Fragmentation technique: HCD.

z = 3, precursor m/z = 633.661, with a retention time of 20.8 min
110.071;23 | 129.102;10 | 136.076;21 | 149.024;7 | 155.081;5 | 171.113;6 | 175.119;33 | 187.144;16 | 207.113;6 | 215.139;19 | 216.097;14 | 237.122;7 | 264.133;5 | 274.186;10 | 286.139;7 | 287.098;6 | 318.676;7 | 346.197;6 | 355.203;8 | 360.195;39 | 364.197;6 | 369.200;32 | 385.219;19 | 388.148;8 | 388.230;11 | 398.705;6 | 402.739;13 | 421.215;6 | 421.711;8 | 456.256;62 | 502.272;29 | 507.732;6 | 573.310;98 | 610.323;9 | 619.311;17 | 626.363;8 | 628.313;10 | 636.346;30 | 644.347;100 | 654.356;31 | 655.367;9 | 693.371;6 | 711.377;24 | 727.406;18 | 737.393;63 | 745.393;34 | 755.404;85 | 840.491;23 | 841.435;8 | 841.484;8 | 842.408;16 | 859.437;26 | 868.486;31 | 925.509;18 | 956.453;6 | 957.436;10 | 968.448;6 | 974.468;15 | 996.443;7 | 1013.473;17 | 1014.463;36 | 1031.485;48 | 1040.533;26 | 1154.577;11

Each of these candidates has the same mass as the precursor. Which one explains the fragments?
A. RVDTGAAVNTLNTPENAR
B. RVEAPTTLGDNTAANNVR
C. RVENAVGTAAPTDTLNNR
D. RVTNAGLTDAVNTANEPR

Which one? B, RVEAPTTLGDNTAANNVR.

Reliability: 99%
Fragment assignments: 644.347 [y6] | 573.310 [y5] | 755.404 [b7] | 737.393 [b7-H2O] | 456.256 [b4] | 1031.485 [y10] | 1014.463 [y10-NH3] | 745.393 [y7] | 175.119 [y1] | 369.200 [b7-H2O²⁺] | 654.356 [b6] | 868.486 [b8] | 636.346 [b6-H2O] | 502.272 [y4] | 1040.533 [b10] | 859.437 [y8] | 840.491 [a8] | 385.219 [b3] | 215.139 [internal TL] | 727.406 [a7] | 925.509 [b9] | 619.311 [b12-H2O²⁺] | 1013.473 [y10-H2O] | 842.408 [y8-NH3] | 187.144 [internal TL-CO] | 974.468 [y9] | 216.097 [internal NT] | 388.230 [y3] | 1154.577 [b11] | 274.186 [y2] | 957.436 [y9-NH3] | 628.313 [b12²⁺] | 626.363 [a6] | 388.148 [internal GDNT] | 421.711 [y8-NH3²⁺] | 318.676 [b6-H2O²⁺] | 286.139 [internal LGD] | 287.098 [internal GDN] | 364.197 [y7-H2O²⁺] | 421.215 [y8-H2O²⁺] | 507.732 [y10-NH3²⁺] | 956.453 [y9-H2O] | 171.113 [internal LG]